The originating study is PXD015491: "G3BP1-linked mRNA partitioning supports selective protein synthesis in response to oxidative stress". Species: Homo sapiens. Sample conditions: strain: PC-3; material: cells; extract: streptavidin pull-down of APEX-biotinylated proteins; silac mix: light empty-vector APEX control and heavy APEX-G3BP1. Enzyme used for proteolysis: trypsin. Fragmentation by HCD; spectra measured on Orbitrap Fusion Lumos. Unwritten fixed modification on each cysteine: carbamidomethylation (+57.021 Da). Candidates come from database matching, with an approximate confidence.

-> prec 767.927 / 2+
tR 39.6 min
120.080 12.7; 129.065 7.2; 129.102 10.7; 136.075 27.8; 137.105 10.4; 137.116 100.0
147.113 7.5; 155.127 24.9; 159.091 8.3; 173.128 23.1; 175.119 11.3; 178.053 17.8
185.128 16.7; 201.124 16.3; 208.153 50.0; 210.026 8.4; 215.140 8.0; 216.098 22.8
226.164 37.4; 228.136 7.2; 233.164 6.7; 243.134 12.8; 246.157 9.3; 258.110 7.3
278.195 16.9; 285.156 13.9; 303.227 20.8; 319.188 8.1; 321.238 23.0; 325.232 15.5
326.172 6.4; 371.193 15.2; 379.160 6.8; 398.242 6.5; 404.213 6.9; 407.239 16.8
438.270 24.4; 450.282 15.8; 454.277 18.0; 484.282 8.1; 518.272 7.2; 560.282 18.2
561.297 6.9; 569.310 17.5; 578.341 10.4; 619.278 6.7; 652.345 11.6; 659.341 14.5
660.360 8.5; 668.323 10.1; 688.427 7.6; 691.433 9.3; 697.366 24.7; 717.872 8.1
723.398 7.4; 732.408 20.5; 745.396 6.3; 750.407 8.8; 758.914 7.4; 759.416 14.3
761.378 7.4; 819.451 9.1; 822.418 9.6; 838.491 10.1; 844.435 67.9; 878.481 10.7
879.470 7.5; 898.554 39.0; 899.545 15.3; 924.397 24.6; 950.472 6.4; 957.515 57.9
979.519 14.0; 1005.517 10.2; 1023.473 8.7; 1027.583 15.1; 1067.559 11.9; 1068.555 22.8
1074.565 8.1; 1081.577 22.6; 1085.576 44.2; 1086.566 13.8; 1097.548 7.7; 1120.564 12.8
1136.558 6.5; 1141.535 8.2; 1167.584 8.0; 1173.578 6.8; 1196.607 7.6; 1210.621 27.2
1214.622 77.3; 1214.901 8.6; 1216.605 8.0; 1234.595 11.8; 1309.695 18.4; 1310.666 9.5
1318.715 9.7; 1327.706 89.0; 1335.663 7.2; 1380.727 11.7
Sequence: AK(+8.01)LEQLFQDEVAK(+8.01) (0.99)
PTMs: a heavy SILAC label on K2 and a heavy SILAC label on K13
Calculated monoisotopic mass: 1533.8374 Da
Intensity explained: 56%
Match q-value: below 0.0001
Protein's organism: Homo sapiens
Residues the ladder does not order: none
What each peak is: [(120.080, "immonium F"), (137.116, "y1-H2O"), (155.127, "y1"), (208.153, "b2"), (215.140, "int LE-CO"), (226.164, "y2"), (243.134, "int LE"), (258.110, "int EQ"), (303.227, "b3-H2O"), (321.238, "b3"), (325.232, "y3"), (371.193, "int LEQ"), (450.282, "b4"), (454.277, "y4"), (569.310, "y5"), (578.341, "b5"), (691.433, "b6"), (697.366, "y6"), (723.398, "y12-H2O^2"), (732.408, "y12^2"), (758.914, "p-H2O^2"), (759.416, "p-NH3^2"), (838.491, "b7"), (844.435, "y7"), (957.515, "y8"), (1067.559, "y9-H2O"), (1068.555, "y9-NH3"), (1081.577, "b9"), (1085.576, "y9"), (1196.607, "y10-H2O"), (1210.621, "b10"), (1214.622, "y10"), (1309.695, "b11"), (1310.666, "y11-NH3"), (1327.706, "y11"), (1380.727, "b12")]